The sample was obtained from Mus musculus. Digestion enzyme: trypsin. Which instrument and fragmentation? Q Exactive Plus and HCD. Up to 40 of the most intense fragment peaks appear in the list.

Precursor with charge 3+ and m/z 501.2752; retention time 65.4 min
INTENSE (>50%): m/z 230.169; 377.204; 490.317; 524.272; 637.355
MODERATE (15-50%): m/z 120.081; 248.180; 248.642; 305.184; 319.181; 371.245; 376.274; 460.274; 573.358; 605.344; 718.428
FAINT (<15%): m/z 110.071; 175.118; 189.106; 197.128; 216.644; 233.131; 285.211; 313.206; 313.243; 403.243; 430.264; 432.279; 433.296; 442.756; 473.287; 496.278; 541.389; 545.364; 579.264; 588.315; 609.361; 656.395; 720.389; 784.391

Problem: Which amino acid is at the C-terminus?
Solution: Lysine, written K.

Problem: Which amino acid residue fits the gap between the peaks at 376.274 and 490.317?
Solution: The gap comes to 114.043. The residue that fits is asparagine (N), residue mass 114.043.

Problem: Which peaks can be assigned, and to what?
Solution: y_1 +K[+229.1629] 376.274, y_2 +N 490.317, y_3 +D 605.344, y_4 +L 718.428, b_1 +[+229.1629]-M[+15.9949] 377.204, b_2 +F 524.272, b_3 +L 637.355, b_4 +M[+15.9949] 784.391, y_2-17 473.287, y_3-17 588.315, b_2-64 460.274, b_3-64 573.358, b_4-64 720.389, a_2 496.278, a_3 609.361, immonium F 120.081, cleaved tag 230.169

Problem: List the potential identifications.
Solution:
- [+229.1629]-M[+15.9949]FLM[+15.9949]LDNK[+229.1629] (prob. 0.99)